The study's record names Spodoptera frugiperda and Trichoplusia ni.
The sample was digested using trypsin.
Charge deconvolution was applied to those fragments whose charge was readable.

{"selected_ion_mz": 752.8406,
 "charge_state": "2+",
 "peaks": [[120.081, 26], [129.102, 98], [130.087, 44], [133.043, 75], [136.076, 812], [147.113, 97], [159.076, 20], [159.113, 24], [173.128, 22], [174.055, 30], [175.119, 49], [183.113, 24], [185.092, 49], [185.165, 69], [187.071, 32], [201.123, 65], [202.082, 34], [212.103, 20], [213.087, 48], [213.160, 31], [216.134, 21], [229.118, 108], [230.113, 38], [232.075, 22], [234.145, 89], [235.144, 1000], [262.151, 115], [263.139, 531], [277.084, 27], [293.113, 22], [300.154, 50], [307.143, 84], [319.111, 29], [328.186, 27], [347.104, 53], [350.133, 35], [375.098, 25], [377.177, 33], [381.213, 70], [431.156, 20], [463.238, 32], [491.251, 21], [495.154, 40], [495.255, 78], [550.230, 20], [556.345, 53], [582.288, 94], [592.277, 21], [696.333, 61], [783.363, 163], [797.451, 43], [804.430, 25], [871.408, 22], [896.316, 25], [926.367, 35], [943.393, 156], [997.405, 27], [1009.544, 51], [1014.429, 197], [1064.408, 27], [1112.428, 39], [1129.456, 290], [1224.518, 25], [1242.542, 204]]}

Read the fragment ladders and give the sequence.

For precursor m/z 752.8406 and charge 2+: neutral mass 1503.667 Da.

y series, reading in from the C-terminus, initial value water plus a proton (19.018):
y1 147.113: +128.095 = K
y2 234.145: +87.032 = S
y3 381.213: +147.068 = F
y4 495.255: +114.042 = N
y5 582.288: +87.033 = S
y6 696.333: +114.045 = N
y7 783.363: +87.030 = S
y8 943.393: +160.030 = C(+57.02)
y9 1014.429: +71.036 = A
y10 1129.456: +115.027 = D
y11 1242.542: +113.086 = L/I
Delta mass, final y ion to intact peptide (MH+): 262.13 = a gap consistent with V + Y

b ladder from the N-terminus, baseline proton = 1.007:
b2 263.139: +262.132 = a gap consistent with V + Y
b4 491.251: +228.112 = a gap consistent with D + L/I, or E + V, or M + P

From these steps alone: [gap 262.132]LDAC[+57.0215]SNSNFSK. L is written for L/I.

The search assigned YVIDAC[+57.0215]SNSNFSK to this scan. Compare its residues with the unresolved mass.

262.132 Da is YV, whose residues add up to 262.132.
Peptide mass: 1503.666 Da (calculated).

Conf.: confident
Fragment assignments: imm F at 120.081; y1-H2O at 129.102; y1-NH3 at 130.087; imm C(cam) at 133.043; imm Y at 136.076; y1 at 147.113; internal DA-CO at 159.076; internal VI-CO at 185.165; internal DA at 187.071; internal ID-CO at 201.123; internal SN at 202.082; internal VI at 213.160; y2-H2O at 216.134; internal ID at 229.118; internal AC[+57.0215] at 232.075; y2 at 234.145; a2 at 235.144; b2 at 263.139; internal IDA at 300.154; internal VID at 328.186; internal DAC[+57.0215] at 347.104; y3 at 381.213; b4 at 491.251; y4 at 495.255; y5 at 582.288; y6 at 696.333; y7 at 783.363; y8-NH3 at 926.367; y8 at 943.393; y9-NH3 at 997.405; y9 at 1014.429; y10-NH3 at 1112.428; y10 at 1129.456; y11 at 1242.542